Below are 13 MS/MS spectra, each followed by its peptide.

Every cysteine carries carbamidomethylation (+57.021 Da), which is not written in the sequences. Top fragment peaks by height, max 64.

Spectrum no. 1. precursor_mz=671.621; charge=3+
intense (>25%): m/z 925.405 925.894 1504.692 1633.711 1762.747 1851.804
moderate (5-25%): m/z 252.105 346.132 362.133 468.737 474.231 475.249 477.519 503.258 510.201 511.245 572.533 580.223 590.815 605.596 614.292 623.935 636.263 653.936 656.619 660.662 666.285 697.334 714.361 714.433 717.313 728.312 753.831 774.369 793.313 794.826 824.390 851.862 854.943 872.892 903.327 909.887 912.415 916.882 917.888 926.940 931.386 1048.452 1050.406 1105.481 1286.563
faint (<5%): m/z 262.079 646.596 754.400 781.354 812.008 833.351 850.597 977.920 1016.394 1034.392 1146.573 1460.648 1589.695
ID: YSEEANRIEECEQAER [probable]
Share of listed intensity explained: 39%
From protein: ERO1-like protein alpha (Ero1a, Q8R180)
Order not fixed by the main ion series: N6-I8, E9-E12, Q13-R16
Assigned peaks:
  362.133 b(3)-H2O
  503.258 y(4)
  580.223 b(5)
  614.292 y(5)-H2O
  717.313 y(11)++
  833.351 b(7)-NH3
  872.892 y(14)-H2O++
  916.882 y(15)-NH3++
  925.405 y(15)++
  1050.406 y(8)
  1504.692 y(12)
  1633.711 y(13)
  1762.747 y(14)

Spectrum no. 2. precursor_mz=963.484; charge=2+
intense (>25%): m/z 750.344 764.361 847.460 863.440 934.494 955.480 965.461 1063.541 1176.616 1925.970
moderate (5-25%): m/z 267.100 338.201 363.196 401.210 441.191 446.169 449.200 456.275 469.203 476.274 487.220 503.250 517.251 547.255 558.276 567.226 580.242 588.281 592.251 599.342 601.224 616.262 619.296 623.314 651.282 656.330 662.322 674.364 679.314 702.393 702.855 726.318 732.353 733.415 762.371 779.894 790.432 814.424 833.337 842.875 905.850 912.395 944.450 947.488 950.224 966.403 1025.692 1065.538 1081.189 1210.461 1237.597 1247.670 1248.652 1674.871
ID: IGMVDYALESGGASVISTR [secure]
Share of listed intensity explained: 36%
Order not fixed by the main ion series: I1-Y6, A13-V15, S17-R19
Assigned peaks:
  363.196 y(3)
  449.200 int(VDYA)
  476.274 y(4)
  679.314 b(6)
  732.353 b(7)-H2O
  733.415 y(7)
  750.344 b(7)
  790.432 y(8)
  847.460 y(9)
  863.440 b(8)
  934.494 y(10)
  1063.541 y(11)
  1176.616 y(12)
  1247.670 y(13)

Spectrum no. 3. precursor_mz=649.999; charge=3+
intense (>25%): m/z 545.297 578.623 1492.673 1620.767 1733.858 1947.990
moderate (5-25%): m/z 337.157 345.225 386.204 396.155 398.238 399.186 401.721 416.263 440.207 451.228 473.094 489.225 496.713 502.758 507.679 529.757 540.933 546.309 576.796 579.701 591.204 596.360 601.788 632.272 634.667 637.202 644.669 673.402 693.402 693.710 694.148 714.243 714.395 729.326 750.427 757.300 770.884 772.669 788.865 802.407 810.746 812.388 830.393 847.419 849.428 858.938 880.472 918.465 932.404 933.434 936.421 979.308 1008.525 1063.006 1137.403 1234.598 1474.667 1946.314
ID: TIIKEETESDEKEAIGR [secure]
Share of listed intensity explained: 53%
From protein: Cilia- and flagella-associated protein 65 (Cfap65, Q3V0B4)
Order not fixed by the main ion series: T1-I2, T7-E8, S9-D10, G16-R17
Assigned peaks:
  345.225 y(3)
  401.721 y(7)++
  416.263 y(4)
  502.758 y(9)++
  540.933 y(14)+++
  545.297 y(5)
  578.623 y(15)+++
  673.402 y(6)
  714.395 b(6)
  858.938 b(15)++
  1234.598 y(11)
  1474.667 y(13)-H2O
  1492.673 y(13)
  1620.767 y(14)
  1733.858 y(15)
  1947.990 precursor

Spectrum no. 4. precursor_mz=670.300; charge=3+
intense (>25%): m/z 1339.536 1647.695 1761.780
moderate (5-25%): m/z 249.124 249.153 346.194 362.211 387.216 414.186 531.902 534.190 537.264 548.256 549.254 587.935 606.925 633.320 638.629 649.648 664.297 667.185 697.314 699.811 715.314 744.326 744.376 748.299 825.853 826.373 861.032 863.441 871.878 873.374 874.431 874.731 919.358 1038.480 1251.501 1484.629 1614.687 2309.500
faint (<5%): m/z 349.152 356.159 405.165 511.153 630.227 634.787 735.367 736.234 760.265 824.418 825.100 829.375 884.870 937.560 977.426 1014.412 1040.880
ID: TFLYSEMCNKNKCGEK [probable]
Share of listed intensity explained: 27%
From protein: A-kinase anchor protein 4 (Akap4, Q60662)
Order not fixed by the main ion series: T1-F2, S5-E6, M7-N9, K10-K16
Assigned peaks:
  249.124 b(2)
  362.211 b(3)
  634.787 y(10)++
  664.297 precursor-H2O+++
  863.441 y(7)
  871.878 y(14)-H2O++
  1014.412 b(8)-H2O
  1484.629 y(12)
  1647.695 y(13)

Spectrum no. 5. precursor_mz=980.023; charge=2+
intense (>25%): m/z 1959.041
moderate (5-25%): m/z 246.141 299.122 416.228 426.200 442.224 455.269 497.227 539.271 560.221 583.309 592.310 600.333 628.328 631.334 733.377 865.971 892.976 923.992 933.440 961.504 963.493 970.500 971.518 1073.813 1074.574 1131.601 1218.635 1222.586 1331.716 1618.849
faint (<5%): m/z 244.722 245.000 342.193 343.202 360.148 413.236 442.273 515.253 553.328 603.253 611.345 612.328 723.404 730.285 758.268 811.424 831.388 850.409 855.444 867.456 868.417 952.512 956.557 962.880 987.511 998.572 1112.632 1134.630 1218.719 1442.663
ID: IDLAGSALSGILDKDLSDR [secure]
Share of listed intensity explained: 50%
From protein: SH3 domain-containing kinase-binding protein 1 (Sh3kbp1, Q8R550)
Order not fixed by the main ion series: I1-D2, L3-A4, G5-A7, L12-D13, K14-D18
Assigned peaks:
  360.148 y(3)-NH3
  413.236 b(4)
  600.333 a(7)
  628.328 b(7)
  723.404 b(8)-H2O
  733.377 y(6)
  831.388 y(7)-NH3
  865.971 y(17)++
  867.456 b(10)-H2O
  892.976 b(18)++
  961.504 y(8)
  971.518 precursor-NH3++
  1074.574 y(9)
  1131.601 y(10)
  1218.635 y(11)
  1331.716 y(12)
  1959.041 precursor

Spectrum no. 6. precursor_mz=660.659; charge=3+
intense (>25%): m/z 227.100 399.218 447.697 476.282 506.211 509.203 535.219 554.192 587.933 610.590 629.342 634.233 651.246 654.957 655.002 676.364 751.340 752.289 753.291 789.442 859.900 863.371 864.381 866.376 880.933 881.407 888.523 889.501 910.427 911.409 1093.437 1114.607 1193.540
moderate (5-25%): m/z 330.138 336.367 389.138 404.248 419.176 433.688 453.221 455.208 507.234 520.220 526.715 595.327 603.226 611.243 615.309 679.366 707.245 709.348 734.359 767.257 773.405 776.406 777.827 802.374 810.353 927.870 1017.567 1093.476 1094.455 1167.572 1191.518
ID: SKFDCLDPEVLNSQVTK [probable]
Share of listed intensity explained: 30%
From protein: Dynein, axonemal, heavy chain 6 (Dnah6, E9Q0B6)
Order not fixed by the main ion series: S1-L6, N12-K17
Assigned peaks:
  330.138 int(NSQ)
  433.688 b(7)++
  676.364 y(6)
  751.340 b(6)
  789.442 y(7)
  866.376 b(7)
  888.523 y(8)
  1017.567 y(9)
  1114.607 y(10)
  1191.518 b(10)

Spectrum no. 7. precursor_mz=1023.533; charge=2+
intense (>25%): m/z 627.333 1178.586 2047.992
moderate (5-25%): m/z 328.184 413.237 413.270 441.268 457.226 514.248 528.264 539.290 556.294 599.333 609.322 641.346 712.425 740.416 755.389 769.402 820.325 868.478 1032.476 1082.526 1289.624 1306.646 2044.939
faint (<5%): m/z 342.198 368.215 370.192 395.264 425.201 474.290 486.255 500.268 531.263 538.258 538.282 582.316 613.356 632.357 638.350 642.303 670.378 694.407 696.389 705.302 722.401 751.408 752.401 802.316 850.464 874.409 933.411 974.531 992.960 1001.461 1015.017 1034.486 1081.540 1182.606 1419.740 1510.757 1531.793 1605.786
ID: IIDVDALWLSRGSEDSAAK [probable]
Share of listed intensity explained: 31%
From protein: RIKEN cDNA 2900026A02 gene (2900026A02Rik, A0A1B0GR85)
Order not fixed by the main ion series: I1-D3, W8-G12, S13-K19
Assigned peaks:
  328.184 int(IDV)
  342.198 b(3)
  441.268 b(4)
  538.282 b(5)-H2O
  556.294 b(5)
  599.333 a(6)
  609.322 b(6)-H2O
  627.333 b(6)
  670.378 b(12)++
  712.425 a(7)
  722.401 b(7)-H2O
  740.416 b(7)
  769.402 b(14)-H2O++
  1015.017 precursor-NH3++
  1289.624 y(12)-NH3
  1306.646 y(12)
  1419.740 y(13)
  1605.786 y(15)

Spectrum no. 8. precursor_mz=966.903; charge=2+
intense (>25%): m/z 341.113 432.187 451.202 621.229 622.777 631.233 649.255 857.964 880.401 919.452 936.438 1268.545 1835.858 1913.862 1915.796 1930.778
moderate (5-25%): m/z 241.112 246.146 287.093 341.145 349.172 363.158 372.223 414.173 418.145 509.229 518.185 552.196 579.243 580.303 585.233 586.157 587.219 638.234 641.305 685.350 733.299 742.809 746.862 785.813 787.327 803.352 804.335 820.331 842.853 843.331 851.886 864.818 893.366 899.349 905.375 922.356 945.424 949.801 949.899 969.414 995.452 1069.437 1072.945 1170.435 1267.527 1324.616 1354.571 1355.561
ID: FTNSESPTSYSHMDSDK [probable]
Share of listed intensity explained: 14%
From protein: Torsin-1A-interacting protein 2 (Tor1aip2, Q8BYU6)
Order not fixed by the main ion series: S4-E5, P7-T8, S9-D14, S15-K17
Assigned peaks:
  349.172 y(3)
  432.187 b(4)-H2O
  579.243 b(5)
  649.255 b(6)-NH3
  733.299 y(13)-H2O++
  785.813 y(14)++
  842.853 y(15)++
  893.366 y(16)++
  1069.437 y(9)
  1267.527 y(11)
  1354.571 y(12)

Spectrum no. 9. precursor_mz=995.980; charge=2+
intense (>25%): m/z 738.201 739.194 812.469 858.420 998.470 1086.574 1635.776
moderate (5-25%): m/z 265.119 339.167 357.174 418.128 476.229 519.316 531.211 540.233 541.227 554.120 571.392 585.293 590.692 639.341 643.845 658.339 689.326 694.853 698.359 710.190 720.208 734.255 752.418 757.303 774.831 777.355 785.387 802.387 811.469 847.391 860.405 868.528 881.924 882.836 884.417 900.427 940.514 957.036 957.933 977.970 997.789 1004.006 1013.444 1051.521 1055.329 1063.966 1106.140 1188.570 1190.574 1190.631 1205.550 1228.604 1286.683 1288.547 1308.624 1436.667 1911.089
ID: EVQPTTFCGIPWVWDR [probable]
Share of listed intensity explained: 18%
From protein: long-chain-fatty-acid--CoA ligase (Acsbg3, Q08EE8)
Order not fixed by the main ion series: E1-V2, P4-T5, T6-F7, C8-I10, P11-V13, W14-R16
Assigned peaks:
  339.167 b(3)-H2O
  357.174 b(3)
  476.229 y(3)
  785.387 b(7)-H2O
  858.420 y(6)
  881.924 y(14)++
  1188.570 y(9)
  1436.667 y(11)

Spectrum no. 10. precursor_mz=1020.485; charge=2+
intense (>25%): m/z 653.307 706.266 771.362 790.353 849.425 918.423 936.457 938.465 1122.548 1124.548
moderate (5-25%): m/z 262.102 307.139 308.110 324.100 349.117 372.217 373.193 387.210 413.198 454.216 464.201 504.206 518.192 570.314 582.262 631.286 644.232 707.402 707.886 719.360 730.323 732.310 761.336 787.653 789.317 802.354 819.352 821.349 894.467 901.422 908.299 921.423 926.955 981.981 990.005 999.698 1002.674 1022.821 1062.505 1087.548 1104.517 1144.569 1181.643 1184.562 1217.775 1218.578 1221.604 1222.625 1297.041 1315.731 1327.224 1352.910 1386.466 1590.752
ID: STCLEDLVWSPVAQFCK [secure]
Share of listed intensity explained: 43%
From protein: Complement decay-accelerating factor transmembrane isoform (Cd55b, Q61476)
Order not fixed by the main ion series: S1-C3, L4-D6, P11-V12, C16-K17
Assigned peaks:
  307.139 y(2)
  349.117 b(3)
  454.216 y(3)
  518.192 int(CLED)
  582.262 y(4)
  653.307 y(5)
  706.266 b(6)
  819.352 b(7)
  849.425 y(7)
  918.423 b(8)
  936.457 y(8)
  1104.517 b(9)
  1122.548 y(9)
  1221.604 y(10)

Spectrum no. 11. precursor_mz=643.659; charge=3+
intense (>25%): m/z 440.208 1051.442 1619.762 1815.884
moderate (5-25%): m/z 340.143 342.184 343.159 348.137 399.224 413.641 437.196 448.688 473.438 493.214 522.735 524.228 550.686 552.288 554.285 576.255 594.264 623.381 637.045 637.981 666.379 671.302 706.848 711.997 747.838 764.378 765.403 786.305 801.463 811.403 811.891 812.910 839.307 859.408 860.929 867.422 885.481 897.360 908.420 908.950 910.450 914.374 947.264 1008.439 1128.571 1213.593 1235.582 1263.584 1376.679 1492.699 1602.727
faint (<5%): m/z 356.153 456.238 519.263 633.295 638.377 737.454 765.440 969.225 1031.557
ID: IPVQDIIVHQDFSMMR [secure]
Share of listed intensity explained: 44%
From protein: Serine protease 44 (Prss44, Q402U7)
Order not fixed by the main ion series: P2-V3, Q4-D5, I7-V8, Q10-D11, M14-R16
Assigned peaks:
  343.159 int(VQD)
  437.196 y(3)
  448.688 y(7)-H2O++
  524.228 y(4)
  637.981 precursor-NH3+++
  666.379 b(6)
  671.302 y(5)
  897.360 y(7)-NH3
  914.374 y(7)
  1051.442 y(8)
  1263.584 y(10)
  1376.679 y(11)
  1602.727 y(13)-NH3
  1619.762 y(13)
  1815.884 y(15)

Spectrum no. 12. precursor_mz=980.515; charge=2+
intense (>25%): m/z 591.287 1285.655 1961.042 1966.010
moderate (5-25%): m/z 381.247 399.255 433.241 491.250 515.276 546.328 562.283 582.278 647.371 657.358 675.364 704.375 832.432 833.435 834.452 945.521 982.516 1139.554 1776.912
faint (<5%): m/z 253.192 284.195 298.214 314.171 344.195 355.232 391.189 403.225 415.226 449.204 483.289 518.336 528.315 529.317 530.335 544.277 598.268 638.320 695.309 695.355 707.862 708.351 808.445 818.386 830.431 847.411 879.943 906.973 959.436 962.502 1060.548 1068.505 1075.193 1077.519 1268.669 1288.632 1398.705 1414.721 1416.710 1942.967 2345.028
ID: AILTFEPQDIQIGMNAAK [secure]
Share of listed intensity explained: 50%
From protein: Tetratricopeptide repeat domain 39D (Ttc39d, Q0VF76)
Order not fixed by the main ion series: A1-L3, P7-Q8, G13-M14, N15-K18
Assigned peaks:
  298.214 b(3)
  355.232 int(IQI)
  381.247 b(4)-H2O
  399.255 b(4)
  403.225 y(4)
  491.250 int(LTFE)
  518.336 a(5)
  528.315 b(5)-H2O
  546.328 b(5)
  591.287 y(6)
  647.371 a(6)
  657.358 b(6)-H2O
  675.364 b(6)
  704.375 y(7)
  707.862 y(13)++
  832.432 y(8)
  879.943 y(16)-NH3++
  945.521 y(9)
  1060.548 y(10)
  1285.655 y(12)
  1414.721 y(13)

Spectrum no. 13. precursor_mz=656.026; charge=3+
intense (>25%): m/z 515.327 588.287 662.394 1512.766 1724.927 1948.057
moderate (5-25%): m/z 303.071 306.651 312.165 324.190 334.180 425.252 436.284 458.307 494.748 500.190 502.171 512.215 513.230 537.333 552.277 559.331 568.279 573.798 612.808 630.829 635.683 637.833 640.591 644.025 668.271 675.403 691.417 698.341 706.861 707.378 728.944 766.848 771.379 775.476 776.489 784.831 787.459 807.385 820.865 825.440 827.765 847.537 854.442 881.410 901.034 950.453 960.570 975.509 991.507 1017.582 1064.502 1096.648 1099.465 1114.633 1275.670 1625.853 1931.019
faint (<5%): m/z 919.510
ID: QLVLTHCPGNALFNLLR [secure]
Share of listed intensity explained: 40%
From protein: N-acetylmuramoyl-L-alanine amidase (Pglyrp2, Q8VCS0)
Order not fixed by the main ion series: T5-H6, N10-A11, N14-R17
Assigned peaks:
  324.190 b(3)-NH3
  436.284 b(4)-H2O
  494.748 b(9)-H2O++
  515.327 y(4)
  537.333 b(5)-H2O
  637.833 y(11)++
  662.394 y(5)
  775.476 y(6)
  854.442 y(15)-NH3++
  919.510 y(16)++
  960.570 y(8)
  1017.582 y(9)
  1114.633 y(10)
  1512.766 y(13)
  1625.853 y(14)
  1724.927 y(15)

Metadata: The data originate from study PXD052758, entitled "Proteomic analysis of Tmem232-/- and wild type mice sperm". The sample was obtained from Mus musculus. Digestion enzyme: trypsin. Run on timsTOF Pro. Fragment m/z values are singly charged equivalents where a charge could be assigned, and as recorded otherwise.